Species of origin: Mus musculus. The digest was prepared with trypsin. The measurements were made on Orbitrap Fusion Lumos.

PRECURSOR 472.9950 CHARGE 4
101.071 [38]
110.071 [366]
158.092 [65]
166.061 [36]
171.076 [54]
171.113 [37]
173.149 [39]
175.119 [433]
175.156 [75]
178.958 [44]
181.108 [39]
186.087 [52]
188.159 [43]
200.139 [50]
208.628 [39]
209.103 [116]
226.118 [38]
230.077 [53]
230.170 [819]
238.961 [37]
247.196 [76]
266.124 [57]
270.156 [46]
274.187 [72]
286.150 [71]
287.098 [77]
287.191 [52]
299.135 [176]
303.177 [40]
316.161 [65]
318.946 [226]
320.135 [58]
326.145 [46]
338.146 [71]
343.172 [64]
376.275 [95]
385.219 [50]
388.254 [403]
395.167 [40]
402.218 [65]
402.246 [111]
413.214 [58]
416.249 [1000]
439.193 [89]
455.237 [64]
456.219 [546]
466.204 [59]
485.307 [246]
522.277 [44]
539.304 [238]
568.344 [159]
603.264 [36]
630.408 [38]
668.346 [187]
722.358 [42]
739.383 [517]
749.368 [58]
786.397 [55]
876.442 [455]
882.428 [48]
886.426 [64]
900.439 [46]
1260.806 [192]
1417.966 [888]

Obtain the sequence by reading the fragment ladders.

The precursor sits at m/z 472.9950 with charge 4+, so the neutral mass is 1887.951 Da.

y series | from C-terminus | start H2O + H+ (19.018):
y1 175.119: +156.101 = R
y2 274.187: +99.068 = V
y3 402.246: +128.059 = Q
y4 539.304: +137.058 = H
y5 668.346: +129.042 = E
y6 739.383: +71.037 = A
y7 876.442: +137.059 = H
Mass difference, last y ion to MH+: 1012.52 = a stretch that the mass alone does not identify

b series from the N-terminal end, starting value H+ (1.007):
b1 416.249: +415.242 = W with the terminal +229.16
b? 786.397: +370.148 = a stretch that the mass alone does not identify
b? 900.439: +114.042 = N

From b 900.439, y 876.442 and the neutral mass: 113.08 = L/I

Combined: [TMT6plex]-W[gap 370.148]NLHAEHQVR. These steps give only the mass of each gap. Read L as L or I.

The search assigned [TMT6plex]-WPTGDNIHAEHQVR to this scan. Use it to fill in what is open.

PTGD accounts for the 370.148 gap (calc. 370.149).
Peptide mass: 1887.954 Da (calculated).

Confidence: near certain
Marked peaks:
101.071,Imm-Q
110.071,Imm-H
158.092,y1-NH3
175.119,y1
181.108,internal HA-CO
209.103,internal HA
230.077,internal DN
230.170,intact tag
266.124,internal HQ
270.156,y4^2+
274.187,y2
287.098,internal GDN
320.135,internal HAE-H2O
338.146,internal HAE
385.219,y3-NH3
388.254,a1
395.167,internal EHQ
402.246,y3
416.249,b1
466.204,internal AEHQ
485.307,a2
522.277,y4-NH3
539.304,y4
668.346,y5
722.358,y6-NH3
739.383,y6
786.397,b5
876.442,y7
882.428,b6-H2O
900.439,b6